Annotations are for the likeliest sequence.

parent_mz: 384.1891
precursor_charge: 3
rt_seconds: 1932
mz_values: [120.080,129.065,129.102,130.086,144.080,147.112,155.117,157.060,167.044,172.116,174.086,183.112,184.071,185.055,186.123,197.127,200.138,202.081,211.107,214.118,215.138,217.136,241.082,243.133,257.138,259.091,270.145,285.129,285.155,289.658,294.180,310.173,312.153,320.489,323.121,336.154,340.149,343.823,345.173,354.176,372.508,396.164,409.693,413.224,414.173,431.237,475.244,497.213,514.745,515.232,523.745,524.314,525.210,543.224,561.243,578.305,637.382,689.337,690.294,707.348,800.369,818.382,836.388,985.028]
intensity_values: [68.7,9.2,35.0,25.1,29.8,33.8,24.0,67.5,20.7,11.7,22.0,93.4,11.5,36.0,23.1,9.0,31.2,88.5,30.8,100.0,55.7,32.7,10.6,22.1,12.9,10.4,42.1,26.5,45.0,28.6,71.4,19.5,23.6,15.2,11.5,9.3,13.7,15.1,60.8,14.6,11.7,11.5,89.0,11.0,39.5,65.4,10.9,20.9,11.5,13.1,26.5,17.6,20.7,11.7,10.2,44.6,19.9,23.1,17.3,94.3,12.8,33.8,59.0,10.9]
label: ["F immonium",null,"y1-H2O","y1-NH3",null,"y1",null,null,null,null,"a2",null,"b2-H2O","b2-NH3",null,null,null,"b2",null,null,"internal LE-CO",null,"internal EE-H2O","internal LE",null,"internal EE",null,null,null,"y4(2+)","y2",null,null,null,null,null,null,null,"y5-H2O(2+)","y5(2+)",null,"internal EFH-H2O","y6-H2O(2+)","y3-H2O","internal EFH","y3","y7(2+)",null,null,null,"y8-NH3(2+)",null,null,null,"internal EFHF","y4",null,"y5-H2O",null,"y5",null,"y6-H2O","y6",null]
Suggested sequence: SNLEEFHFK - 0.99
PTMs: none | Elemental formula: C53H75N13O16 | Theoretical neutral mass: 1149.5455 Da | Precursor mass error: -0.0 ppm | Bond coverage: 7 of 8 | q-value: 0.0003 | From protein: Paired amphipathic helix protein sin-3 (sin-3, A5JYW9) | Neutral mass: 1149.545 Da | Residues the ladder does not order: S1-N2

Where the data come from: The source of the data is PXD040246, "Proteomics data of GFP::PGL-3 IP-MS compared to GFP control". Sample organism: Caenorhabditis elegans. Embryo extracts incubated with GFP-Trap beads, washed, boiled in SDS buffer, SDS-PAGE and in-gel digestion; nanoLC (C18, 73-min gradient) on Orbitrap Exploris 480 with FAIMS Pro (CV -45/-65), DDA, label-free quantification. Recorded for this sample: material: embryos; treatment: heat stress (26 °C); extract: GFP-Trap immunoprecipitation. Digestion enzyme: trypsin. The peptide ions were fragmented by HCD; the mass spectrometer was Orbitrap Exploris 480.